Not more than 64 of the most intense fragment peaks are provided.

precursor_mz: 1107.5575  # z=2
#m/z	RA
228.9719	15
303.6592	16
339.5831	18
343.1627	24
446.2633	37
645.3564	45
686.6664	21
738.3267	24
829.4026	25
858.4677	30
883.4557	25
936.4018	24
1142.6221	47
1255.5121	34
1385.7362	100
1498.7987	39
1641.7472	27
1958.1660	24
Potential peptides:
  VNEC[Carbamidomethyl]VNLGWGQVNVAQELGK, probable, 90%
Elemental formula: C95H152N28O31S; Share of listed intensity explained: 60%; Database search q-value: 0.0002; Organism: Anaerostipes caccae; Measured neutral mass: 2213.100 Da; Order taken from the database: V1-E3, C4-N6, G8-W9, G10-V12, N13-V14, A15-Q16, E17-K20
Peak labels: 343.1627 is b(3), 446.2633 is y(4), 645.3564 is y(6), 829.4026 is b(7), 858.4677 is y(8), 1142.6221 is y(11), 1385.7362 is y(13), 1498.7987 is y(14)

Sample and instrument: Species in the dataset: Anaerostipes caccae and Pseudoramibacter alactolyticus. Recorded for this sample: material: cells; time: mid-exponential phase. The protease here was trypsin. Fragmentation by HCD; spectra measured on Q Exactive.